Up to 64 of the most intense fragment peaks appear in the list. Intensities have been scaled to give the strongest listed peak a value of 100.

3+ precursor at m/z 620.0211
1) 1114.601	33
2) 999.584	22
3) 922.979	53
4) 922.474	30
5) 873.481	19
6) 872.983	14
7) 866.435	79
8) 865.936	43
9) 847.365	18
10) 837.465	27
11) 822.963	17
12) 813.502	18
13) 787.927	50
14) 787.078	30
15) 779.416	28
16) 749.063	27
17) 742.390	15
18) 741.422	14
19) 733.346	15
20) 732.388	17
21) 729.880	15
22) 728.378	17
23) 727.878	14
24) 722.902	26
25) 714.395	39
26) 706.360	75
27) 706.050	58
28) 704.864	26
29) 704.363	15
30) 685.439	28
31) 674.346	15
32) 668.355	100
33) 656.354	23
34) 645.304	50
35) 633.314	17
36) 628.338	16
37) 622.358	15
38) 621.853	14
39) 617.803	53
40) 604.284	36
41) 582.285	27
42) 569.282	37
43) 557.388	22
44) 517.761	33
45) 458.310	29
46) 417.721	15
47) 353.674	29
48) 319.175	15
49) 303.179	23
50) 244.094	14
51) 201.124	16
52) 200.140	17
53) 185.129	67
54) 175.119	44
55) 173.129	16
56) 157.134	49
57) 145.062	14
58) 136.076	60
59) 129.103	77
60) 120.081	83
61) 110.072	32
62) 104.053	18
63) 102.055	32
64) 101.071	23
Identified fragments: 175.119 y1, 458.310 y4, 685.439 y6, 813.502 y7, 999.584 y8, 1114.601 y9, 621.853 y10^2, 714.395 y12^2, 787.927 y13^2, 837.465 y14^2, 872.983 y15^2, 185.129 b2, 779.416 y13-NH3^2, 727.878 b13-NH3^2, 157.134 a2, 101.071 Imm-Q, 120.081 Imm-F, 622.358 y10^2+i, 728.378 b13-NH3^2+i, 873.481 y15^2+i
Best candidate: IAVFGQKDWQQVAVIR [99%]
Error: +8.3 ppm | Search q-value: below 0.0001 | Source protein: Pantothenate synthetase (panC, Q729A4) | Species: Nitratidesulfovibrio vulgaris | Precursor neutral mass: 1857.041 Da
Apparently also in the isolation window: MLREDPKRAEEVFELLQYNEGNNSGR [z=5] - 319.175 y3, 604.284 y6, 645.304 b5, 847.365 y8

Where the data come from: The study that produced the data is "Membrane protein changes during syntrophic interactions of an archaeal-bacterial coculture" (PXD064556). Organisms in this study: Nitratidesulfovibrio vulgaris str. Hildenborough and Methanococcus maripaludis S2. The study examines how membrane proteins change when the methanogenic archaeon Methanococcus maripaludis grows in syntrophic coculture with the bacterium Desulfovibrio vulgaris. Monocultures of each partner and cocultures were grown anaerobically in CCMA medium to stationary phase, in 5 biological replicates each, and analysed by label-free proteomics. Experimental condition: material: whole cells; medium: CCMA medium, anaerobic, 37 °C; time: stationary phase. Digest: trypsin. Instrument and fragmentation method: Orbitrap Exploris 480, HCD.